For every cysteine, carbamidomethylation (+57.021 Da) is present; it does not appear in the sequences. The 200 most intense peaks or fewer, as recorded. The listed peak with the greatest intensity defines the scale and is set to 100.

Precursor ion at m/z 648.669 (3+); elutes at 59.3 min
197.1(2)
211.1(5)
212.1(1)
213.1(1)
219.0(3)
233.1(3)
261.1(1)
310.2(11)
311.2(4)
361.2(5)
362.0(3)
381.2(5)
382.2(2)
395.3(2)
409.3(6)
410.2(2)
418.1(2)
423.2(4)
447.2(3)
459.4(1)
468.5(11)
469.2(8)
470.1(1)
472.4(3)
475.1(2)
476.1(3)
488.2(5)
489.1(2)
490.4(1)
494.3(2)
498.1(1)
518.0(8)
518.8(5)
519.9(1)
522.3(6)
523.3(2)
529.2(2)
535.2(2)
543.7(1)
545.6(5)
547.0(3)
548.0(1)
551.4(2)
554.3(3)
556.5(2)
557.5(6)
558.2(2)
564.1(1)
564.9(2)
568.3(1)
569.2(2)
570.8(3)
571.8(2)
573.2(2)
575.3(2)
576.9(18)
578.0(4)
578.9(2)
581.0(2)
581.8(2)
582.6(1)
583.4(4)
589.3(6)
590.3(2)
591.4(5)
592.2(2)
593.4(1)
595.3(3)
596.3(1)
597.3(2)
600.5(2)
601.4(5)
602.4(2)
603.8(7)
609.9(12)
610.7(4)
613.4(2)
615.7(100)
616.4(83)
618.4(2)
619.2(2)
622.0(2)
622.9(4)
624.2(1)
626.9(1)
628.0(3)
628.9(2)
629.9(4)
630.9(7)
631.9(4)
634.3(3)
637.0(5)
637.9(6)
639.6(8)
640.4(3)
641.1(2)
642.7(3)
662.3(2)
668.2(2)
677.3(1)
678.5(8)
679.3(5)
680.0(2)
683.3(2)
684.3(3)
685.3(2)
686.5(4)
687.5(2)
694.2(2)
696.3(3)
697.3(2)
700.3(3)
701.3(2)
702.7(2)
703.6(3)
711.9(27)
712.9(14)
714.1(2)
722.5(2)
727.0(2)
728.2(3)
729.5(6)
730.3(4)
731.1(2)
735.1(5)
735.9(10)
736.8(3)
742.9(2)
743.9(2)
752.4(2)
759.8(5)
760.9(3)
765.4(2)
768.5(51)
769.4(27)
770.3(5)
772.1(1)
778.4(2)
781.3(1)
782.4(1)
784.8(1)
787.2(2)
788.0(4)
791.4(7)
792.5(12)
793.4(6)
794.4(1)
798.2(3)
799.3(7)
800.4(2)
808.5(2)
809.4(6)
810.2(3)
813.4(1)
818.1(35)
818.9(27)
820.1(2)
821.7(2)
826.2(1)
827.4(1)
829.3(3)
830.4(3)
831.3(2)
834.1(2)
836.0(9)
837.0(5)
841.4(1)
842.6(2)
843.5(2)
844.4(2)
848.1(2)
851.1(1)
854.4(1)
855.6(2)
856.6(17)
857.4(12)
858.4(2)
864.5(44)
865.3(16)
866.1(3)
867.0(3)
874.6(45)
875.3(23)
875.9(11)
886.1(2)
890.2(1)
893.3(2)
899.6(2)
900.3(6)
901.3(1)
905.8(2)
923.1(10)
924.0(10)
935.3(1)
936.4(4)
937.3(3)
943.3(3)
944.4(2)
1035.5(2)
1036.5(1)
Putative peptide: VPLVLMNSFNTHDDTLK
Probability correct: 0.99
Other possibilities: none
Formula: C86H138N22O27S
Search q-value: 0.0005
Precursor neutral mass: 1942.985 Da
Order taken from the database: M6-H12, T15-K17
Labelled peaks: b3 at 310.2; y3 at 361.2; b4 at 409.3; b4 13C at 410.2; b5 at 522.3; b5 13C at 523.3; y5 at 591.4; y5 13C at 592.2; y16^3+ at 615.7; y12^2+ at 711.9; y13^2+ at 768.5; b14^2+ at 792.5; y14^2+ at 818.1; y15^2+ at 874.6; y16^2+ at 923.1

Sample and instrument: Peptides were produced with trypsin as the protease. The peptide ions were fragmented by CID. Fragment m/z values are accurate only to about 0.5.